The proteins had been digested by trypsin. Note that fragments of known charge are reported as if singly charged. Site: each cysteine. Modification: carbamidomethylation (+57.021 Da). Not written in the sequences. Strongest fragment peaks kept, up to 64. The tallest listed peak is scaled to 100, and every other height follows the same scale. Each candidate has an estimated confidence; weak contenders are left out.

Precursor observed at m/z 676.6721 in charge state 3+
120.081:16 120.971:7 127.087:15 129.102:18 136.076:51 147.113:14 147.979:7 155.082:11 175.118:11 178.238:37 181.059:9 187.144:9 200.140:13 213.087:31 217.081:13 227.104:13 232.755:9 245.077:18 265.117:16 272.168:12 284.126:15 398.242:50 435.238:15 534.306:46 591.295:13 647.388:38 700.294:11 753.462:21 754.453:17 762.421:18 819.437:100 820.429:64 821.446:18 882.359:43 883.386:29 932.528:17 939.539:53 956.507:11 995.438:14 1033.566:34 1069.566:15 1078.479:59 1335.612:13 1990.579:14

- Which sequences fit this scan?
  DETAEHQAITIGDLVYPR
Conf.: confident

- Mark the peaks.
  - imm Y, 136.08
- y(1), 175.12
- a(2), 217.08
- b(2), 245.08
- y(2), 272.17
- y(3), 435.24
- y(4), 534.31
- y(5), 647.39
- y(6), 762.42
- y(7), 819.44
- b(8), 882.36
- y(8), 932.53
- b(9), 995.44
- y(9), 1033.57
- b(10)-H2O, 1078.48